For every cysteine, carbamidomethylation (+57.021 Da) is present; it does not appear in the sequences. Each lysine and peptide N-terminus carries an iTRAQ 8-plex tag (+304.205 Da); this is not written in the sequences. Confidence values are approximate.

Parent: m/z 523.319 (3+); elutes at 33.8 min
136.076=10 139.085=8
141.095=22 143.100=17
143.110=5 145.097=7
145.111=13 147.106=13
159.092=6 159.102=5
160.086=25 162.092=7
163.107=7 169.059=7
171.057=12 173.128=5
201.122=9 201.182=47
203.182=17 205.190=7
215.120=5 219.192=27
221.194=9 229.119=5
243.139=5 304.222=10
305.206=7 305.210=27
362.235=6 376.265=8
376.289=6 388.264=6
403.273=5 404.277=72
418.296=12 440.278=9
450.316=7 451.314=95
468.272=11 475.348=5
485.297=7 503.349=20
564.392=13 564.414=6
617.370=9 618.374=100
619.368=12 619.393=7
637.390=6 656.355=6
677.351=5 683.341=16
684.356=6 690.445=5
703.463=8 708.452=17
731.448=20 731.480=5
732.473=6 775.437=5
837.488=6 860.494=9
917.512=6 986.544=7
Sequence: VVDLEGSLK
How sure: high, 99%
Close rivals: -
Elemental formula: C56[13C]14H122N16[15N]2O21; Monoisotopic mass: 1566.9442 Da; Bonds covered: 8 of 8; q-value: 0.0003; Organism: Mus musculus
Ion assignments: [(451.314, "y1"), (564.392, "y2"), (708.452, "y4"), (837.488, "y5"), (404.277, "b1"), (503.349, "b2"), (618.374, "b3"), (731.448, "b4"), (860.494, "b5"), (917.512, "b6"), (690.445, "y4-H2O"), (986.544, "b7-H2O"), (376.289, "a1"), (475.348, "a2"), (703.463, "a4"), (173.128, "internal SL-CO"), (201.122, "internal SL"), (305.210, "cleaved tag")]

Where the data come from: Sample organism: Mus musculus. Sample conditions: material: cultured fibroblast cells; time: 24 h treatment; medium: DMEM with 10% fetal bovine serum; mixed in run: normal NIH-3T3 and Ras-transformed NIH-3T3 cells treated with vehicle (DMSO), geldanamycin, PU-H71 or pochoxime A. Enzymatic digestion was performed using trypsin. MS used: TripleTOF 5600.